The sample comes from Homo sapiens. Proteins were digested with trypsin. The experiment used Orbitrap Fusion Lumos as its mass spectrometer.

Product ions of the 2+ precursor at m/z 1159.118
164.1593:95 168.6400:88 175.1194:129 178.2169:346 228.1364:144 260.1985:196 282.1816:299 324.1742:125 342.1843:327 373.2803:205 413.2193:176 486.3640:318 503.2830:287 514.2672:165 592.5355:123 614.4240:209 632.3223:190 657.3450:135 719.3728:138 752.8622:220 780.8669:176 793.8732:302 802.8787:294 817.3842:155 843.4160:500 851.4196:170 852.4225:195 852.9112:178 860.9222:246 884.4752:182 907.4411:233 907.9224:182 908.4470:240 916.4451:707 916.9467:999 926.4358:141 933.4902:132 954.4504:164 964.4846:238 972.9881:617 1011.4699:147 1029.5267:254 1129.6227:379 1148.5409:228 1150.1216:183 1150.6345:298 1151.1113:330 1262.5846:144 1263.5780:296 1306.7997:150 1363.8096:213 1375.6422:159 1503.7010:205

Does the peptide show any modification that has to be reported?
The answer is no.

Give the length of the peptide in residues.
Its length is 21 residues.

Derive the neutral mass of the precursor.
Mass (neutral) 2316.221 Da, computed as (m/z − 1.00728) × 2.

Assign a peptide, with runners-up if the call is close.
MPLATSTDHGHNLQTVQLLIK
Match confidence: 0.99

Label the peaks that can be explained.
y2+ = 260.1985 | y3+ = 373.2803 | y4+ = 486.3640 | y5+ = 614.4240 | y11+ = 1306.7997 | y12+ = 1363.8096 | b3+ = 342.1843 | b4+ = 413.2193 | b5+ = 514.2672 | b8+ = 817.3842 | b9+ = 954.4504 | b10+ = 1011.4699 | b13+ = 1375.6422 | b14+ = 1503.7010 | b15++ = 802.8787 | b16++ = 852.4225 | b17++ = 916.4451 | b18++ = 972.9881 | b19++ = 1029.5267 | b3-H2O+ = 324.1742 | b15-H2O++ = 793.8732 | b16-H2O++ = 843.4160 | b17-H2O++ = 907.4411 | b17-NH3++ = 907.9224 | b18-NH3++ = 964.4846 | a9+ = 926.4358 | precursor-H2O++ = 1150.1216 | NL internal = 228.1364 | PLA internal = 282.1816 | b17++ iso1 = 916.9467

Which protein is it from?
Spectrin beta chain, non-erythrocytic 1 (SPTBN1, Q01082), residues 1505 to 1525.